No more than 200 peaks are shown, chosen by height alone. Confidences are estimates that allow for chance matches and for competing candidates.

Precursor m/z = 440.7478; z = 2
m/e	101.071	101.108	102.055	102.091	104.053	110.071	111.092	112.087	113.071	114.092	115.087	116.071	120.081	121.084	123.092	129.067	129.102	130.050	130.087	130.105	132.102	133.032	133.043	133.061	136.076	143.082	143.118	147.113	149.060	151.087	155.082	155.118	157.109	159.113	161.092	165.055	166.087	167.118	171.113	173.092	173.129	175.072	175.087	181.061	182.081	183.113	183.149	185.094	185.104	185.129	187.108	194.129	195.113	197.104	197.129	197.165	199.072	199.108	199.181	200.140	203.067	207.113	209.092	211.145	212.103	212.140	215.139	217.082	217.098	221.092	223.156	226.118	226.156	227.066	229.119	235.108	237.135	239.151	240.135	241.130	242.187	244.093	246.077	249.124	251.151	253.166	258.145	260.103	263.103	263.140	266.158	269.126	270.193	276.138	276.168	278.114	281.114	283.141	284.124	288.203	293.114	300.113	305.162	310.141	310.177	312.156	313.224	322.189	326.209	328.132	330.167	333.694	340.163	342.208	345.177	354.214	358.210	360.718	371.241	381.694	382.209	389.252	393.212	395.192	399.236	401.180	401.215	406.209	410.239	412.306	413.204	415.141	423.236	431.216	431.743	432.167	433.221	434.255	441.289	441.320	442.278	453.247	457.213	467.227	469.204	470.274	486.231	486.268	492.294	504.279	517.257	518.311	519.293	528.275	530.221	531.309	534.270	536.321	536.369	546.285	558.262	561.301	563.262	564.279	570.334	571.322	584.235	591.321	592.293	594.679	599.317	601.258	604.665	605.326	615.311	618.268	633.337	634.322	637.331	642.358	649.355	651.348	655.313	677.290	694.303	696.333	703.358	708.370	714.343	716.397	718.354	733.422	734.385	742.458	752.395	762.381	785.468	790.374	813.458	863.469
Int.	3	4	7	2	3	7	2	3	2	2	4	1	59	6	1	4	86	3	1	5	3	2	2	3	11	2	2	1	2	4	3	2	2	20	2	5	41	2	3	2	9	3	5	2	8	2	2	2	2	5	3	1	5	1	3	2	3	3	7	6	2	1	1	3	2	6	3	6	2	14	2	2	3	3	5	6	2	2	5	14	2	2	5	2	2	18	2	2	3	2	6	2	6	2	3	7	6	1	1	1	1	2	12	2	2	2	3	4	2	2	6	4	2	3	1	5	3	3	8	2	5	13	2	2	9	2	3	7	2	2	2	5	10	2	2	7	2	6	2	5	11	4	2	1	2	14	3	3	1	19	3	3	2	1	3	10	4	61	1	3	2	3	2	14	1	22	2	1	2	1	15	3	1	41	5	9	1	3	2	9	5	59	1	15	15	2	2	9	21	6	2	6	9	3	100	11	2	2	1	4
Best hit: KTDLTRF
Match probability: 99%
Modifications: none; Molecular formula: C39H65N11O12; Calculated mass: 879.4814 Da; Precursor mass error: -0.4 ppm; Matched intensity: 33%; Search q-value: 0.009; Protein match: Mitochondrial import receptor subunit tomm-70 (tomm-70, Q02335); Location: 207-213
Peak labels: y1 166.087, y2 322.189, y3 423.236, y4 536.321, y5 651.348, y6 752.395, b3 345.177, b6²⁺ 358.210, y2-NH3 305.162, y3-NH3 406.209, y4-H2O 518.311, y4-NH3 519.293, y5-H2O 633.337, y5-NH3 634.322, y6-H2O 734.385, b2-H2O 212.140, a1 101.108, parent-H2O²⁺ 431.743, int TDL-H2O 312.156, int TDL 330.167, int LTR 371.241, int TDLT 431.216, int DLTR 486.268, immonium R-NH3 112.087, immonium F 120.081, immonium F M+1 121.084

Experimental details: Species: Caenorhabditis elegans. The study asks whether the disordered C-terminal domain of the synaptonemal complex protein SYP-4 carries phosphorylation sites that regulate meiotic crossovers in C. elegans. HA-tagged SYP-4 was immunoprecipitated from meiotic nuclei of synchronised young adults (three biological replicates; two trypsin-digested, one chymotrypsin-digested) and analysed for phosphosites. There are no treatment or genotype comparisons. Recorded for this sample: strain: syp-4::ha(ie29); gfp::cosa-1(meIs8); genotype: HA-tagged SYP-4, GFP-tagged COSA-1; material: meiotic nuclei from germline; time: young adult (48 hours after L1); medium: peptone-enriched nematode growth medium with E. coli OP50; treatment: bait: anti-HA antibody (SYP-4::HA); extract: anti-HA immunoprecipitation, in-gel digestion. Proteolysis was carried out with chymotrypsin.